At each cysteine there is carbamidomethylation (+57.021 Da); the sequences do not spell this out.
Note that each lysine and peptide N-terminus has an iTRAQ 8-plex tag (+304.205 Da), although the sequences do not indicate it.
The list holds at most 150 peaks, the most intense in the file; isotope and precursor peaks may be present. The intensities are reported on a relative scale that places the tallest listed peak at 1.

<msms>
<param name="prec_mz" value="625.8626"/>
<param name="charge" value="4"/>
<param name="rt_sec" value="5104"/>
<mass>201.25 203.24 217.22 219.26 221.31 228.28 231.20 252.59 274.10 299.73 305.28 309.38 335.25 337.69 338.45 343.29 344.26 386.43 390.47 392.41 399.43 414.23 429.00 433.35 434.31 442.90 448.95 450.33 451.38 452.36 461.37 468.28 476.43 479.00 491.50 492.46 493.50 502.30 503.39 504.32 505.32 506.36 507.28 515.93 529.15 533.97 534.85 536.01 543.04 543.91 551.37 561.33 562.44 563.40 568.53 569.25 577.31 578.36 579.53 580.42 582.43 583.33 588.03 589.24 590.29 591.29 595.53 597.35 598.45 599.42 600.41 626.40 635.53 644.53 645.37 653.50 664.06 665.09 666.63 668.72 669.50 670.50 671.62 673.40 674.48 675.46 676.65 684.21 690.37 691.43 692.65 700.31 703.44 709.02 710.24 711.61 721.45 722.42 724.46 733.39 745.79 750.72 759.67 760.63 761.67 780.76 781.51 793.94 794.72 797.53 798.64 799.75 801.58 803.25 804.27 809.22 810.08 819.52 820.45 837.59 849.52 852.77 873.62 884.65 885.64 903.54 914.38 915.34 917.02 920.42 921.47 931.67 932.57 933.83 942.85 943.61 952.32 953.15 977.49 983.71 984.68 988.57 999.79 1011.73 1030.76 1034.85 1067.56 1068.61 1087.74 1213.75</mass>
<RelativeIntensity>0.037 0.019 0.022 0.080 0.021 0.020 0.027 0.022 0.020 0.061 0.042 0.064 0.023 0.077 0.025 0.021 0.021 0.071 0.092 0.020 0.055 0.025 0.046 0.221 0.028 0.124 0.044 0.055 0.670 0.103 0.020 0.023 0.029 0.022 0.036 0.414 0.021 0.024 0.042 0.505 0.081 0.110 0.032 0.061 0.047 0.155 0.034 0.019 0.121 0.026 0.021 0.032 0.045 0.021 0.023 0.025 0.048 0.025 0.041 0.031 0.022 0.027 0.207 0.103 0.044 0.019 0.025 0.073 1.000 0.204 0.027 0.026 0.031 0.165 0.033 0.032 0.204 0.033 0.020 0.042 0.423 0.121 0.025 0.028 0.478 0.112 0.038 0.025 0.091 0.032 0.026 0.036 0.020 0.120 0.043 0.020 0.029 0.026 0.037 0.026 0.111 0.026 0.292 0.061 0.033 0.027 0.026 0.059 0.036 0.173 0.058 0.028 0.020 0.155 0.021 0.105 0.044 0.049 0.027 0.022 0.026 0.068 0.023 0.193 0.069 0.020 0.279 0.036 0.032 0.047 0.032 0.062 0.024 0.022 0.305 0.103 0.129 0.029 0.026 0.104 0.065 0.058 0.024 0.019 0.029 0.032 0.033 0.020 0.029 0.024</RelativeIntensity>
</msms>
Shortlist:
1. QALGPLVTELYDVQAFK, 99%
Modifications: only the fixed ones
Chemical formula: C102[13C]14H186N26[15N]2O32
Calculated mass: 2499.4198 Da
Precursor mass error: +0.6 ppm
Protein match: Uridine 5'-monophosphate synthase (Umps, A0ABK0M2N2)
Order not shown by the fragments: P5-L6
Identified fragments: b1 (433.35); b6^2 (442.90); y1 (451.38); y1+i (452.36); b7^2 (492.46); b2 (504.32); b2+i (505.32); y6^2 (506.36); b8-H2O^2 (533.97); b8^2 (543.04); y7^2 (588.03); y2 (598.45); y8^2 (644.53); b10^2 (664.06); y3 (669.50); y3+i (670.50); b4 (674.48); b4+i (675.46); y9^2 (709.02); b11^2 (745.79); y10^2 (759.67); y4 (797.53); y4+i (798.64); b12^2 (803.25); y11^2 (809.22); b6 (884.65); b6+i (885.64); y13^2 (914.38); y14^2 (942.85); b15^2 (952.32); b7 (983.71); b7+i (984.68); y6 (1011.73); b9 (1213.75)

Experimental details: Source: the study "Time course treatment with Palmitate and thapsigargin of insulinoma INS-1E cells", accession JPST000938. Species of origin: Rattus rattus. The sample: material: INS-1E insulinoma cells; strain: INS-1E. The enzyme used for digestion was trypsin. The instrument in this experiment was LTQ Orbitrap Velos; ions were fragmented by CID. Fragments were measured at unit resolution, so match them within 0.5 m/z.